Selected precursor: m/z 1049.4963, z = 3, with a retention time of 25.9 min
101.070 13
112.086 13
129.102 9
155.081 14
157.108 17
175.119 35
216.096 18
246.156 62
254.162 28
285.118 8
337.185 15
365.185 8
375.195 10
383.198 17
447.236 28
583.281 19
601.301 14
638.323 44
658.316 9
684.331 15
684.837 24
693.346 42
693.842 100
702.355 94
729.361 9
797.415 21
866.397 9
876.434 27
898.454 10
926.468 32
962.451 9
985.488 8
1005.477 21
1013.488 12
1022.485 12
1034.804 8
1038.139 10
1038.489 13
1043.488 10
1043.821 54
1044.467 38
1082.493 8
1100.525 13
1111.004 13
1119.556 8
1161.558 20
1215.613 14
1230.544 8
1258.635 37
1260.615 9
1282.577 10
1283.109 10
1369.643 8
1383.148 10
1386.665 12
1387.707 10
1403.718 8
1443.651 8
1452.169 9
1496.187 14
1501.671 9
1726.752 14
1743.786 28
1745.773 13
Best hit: RPEAETLESSQSQGQDQPGVEFQSREAR, near certain
PTMs: none
Elemental formula: C128H204N42O51
Precursor mass error: +0.3 ppm
Explained intensity: 78%
Cleavages seen: 17 of 27
Precursor neutral mass: 3145.467 Da
Stretches of unproven order: R1-P2, A4-E5, Q11-S12, G14-D16, P18-V20, F22-R25
Assigned peaks:
ion	m/z
immonium Q	101.07
immonium R-NH3	112.09
int. PG	155.08
y1-H2O	157.11
y1	175.12
int. SQ	216.10
y2	246.16
b2	254.16
y6-NH3++	365.19
y3	375.20
b3	383.20
y7++	447.24
b5	583.28
y5-NH3	601.30
y11++	638.32
b12++	658.32
b6	684.33
y12-H2O++	693.35
y12-NH3++	693.84
y12++	702.36
y6-NH3	729.36
b7	797.42
y7-NH3	876.43
b8	926.47
a9	985.49
y8-NH3	1005.48
b9	1013.49
y8	1022.49
prec-H2O+++	1043.49
prec-NH3+++	1043.82
b10-H2O	1082.49
b10	1100.53
y20++	1111.00
y10-NH3	1161.56
y11-NH3	1258.64
y23++	1282.58
b25++	1386.67
y12	1403.72
b13	1443.65
b16-NH3	1726.75
b16	1743.79

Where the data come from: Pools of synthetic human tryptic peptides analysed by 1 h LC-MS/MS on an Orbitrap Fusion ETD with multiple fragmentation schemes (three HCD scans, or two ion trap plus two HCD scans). Experimental condition: run type: standard. The technique used to fragment the peptides was HCD. These are synthetic peptides, not a digest.